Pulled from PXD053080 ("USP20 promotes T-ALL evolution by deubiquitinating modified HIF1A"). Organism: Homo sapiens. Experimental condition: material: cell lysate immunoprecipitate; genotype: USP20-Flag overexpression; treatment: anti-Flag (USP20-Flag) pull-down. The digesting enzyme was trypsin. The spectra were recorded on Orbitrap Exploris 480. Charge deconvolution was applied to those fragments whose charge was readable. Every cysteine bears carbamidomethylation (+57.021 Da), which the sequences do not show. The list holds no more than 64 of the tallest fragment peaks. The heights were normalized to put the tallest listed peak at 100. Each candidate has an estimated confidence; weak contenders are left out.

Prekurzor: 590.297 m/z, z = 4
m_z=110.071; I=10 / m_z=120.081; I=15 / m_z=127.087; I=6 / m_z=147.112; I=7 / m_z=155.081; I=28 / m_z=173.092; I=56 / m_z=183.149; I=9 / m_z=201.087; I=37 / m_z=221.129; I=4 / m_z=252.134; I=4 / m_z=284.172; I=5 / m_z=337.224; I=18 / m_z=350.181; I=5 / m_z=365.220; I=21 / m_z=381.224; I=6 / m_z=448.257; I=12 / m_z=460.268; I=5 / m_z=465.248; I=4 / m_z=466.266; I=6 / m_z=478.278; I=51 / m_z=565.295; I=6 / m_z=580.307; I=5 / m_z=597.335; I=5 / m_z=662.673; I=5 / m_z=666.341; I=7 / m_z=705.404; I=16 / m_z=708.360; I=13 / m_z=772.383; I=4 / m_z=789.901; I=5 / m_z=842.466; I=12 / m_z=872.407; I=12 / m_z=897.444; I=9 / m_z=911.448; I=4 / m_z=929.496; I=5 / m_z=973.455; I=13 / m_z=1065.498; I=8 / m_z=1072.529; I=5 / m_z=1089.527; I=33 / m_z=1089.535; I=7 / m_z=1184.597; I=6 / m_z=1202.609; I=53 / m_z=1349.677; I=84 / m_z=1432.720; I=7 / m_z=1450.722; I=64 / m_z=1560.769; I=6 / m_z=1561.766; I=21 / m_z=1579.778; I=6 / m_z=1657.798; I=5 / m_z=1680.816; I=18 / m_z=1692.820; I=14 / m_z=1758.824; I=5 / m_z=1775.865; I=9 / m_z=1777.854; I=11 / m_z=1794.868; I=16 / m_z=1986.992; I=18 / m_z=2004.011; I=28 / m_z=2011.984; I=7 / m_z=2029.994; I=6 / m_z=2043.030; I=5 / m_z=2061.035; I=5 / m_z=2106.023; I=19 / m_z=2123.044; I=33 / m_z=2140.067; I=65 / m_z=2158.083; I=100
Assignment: AEPGPITNQTFLCSHGGIPPHK, 99%
Chemical formula: C104H160N30O31S
Calculated monoisotopic mass: 2357.1586 Da
Intensity explained: 77%
Bond coverage: 17 of 21
Protein: Ubiquitin carboxyl-terminal hydrolase 20 (USP20, Q9Y2K6)
Protein positions: 724-745
Taxon: Homo sapiens
Measured neutral mass: 2357.159 Da
Specificity: one end was not made by the enzyme
Residues the ladder does not order: A1-E2, P5-I6, G16-I18
Ion assignments: 110.071 -> H immonium; 120.081 -> F immonium; 127.087 -> internal PG-CO; 147.112 -> y1; 155.081 -> internal PG; 173.092 -> a2; 201.087 -> b2; 252.134 -> internal PGP; 284.172 -> y2; 365.220 -> internal PGPI; 381.224 -> y3; 460.268 -> y4-H2O; 465.248 -> y9 2+; 466.266 -> internal PGPIT; 478.278 -> y4; 565.295 -> b6; 580.307 -> internal PGPITN; 666.341 -> b7; 705.404 -> y7; 789.901 -> y14 2+; 842.466 -> y8; 897.444 -> y16 2+; 929.496 -> y9; 1089.527 -> y10; 1184.597 -> y11-H2O; 1202.609 -> y11; 1349.677 -> y12; 1432.720 -> y13-H2O; 1450.722 -> y13; 1560.769 -> y14-H2O; 1561.766 -> y14-NH3; 1692.820 -> y15; 1775.865 -> y16-H2O; 1986.992 -> y18-NH3; 2004.011 -> y18; 2043.030 -> y19-H2O; 2061.035 -> y19; 2140.067 -> y20-H2O; 2158.083 -> y20